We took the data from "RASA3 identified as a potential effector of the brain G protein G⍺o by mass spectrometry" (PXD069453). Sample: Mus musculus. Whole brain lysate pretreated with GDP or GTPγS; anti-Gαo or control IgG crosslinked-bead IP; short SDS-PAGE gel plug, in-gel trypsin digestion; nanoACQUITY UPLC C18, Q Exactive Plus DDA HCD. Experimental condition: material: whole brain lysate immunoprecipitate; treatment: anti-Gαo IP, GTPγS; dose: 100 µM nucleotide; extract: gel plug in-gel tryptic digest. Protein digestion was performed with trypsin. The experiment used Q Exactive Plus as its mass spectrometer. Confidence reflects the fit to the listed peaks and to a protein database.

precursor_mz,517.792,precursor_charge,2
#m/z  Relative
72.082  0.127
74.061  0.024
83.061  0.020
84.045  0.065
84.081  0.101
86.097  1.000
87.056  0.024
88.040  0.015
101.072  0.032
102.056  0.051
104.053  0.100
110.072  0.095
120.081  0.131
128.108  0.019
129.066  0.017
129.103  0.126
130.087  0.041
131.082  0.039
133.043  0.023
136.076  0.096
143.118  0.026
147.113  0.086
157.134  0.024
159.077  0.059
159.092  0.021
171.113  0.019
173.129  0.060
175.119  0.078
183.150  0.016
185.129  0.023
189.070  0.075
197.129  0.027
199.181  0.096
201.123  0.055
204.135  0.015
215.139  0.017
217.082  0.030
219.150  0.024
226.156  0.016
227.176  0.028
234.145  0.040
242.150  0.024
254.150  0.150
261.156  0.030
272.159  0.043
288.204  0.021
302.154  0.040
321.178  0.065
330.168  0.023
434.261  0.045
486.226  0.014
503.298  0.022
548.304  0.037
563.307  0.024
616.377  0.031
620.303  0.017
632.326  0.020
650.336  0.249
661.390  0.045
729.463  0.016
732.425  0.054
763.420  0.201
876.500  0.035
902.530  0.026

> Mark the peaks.
147.11 -> y1 +K, 234.15 -> y2 +S, 321.18 -> y3 +S, 434.26 -> y4 +L, 563.31 -> y5 +E, 650.34 -> y6 +S, 763.42 -> y7 +I, 876.50 -> y8 +I, 159.08 -> b2 +AS, 272.16 -> b3 +I, 129.10 -> y1-H2O, 130.09 -> y1-NH3, 632.33 -> y6-H2O, 254.15 -> b3-H2O, 131.08 -> a2, 173.13 -> int. SI-CO, 199.18 -> int. II-CO, 201.12 -> int. SI, 217.08 -> int. SE, 227.18 -> int. II, 330.17 -> int. ISE, 84.05 -> immonium E-H2O, 84.08 -> immonium K-NH3, 86.10 -> immonium L/I, 102.06 -> immonium E

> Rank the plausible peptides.
ASIISELSSK
ID confidence: 99%

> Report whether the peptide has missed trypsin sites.
Missed sites: 0.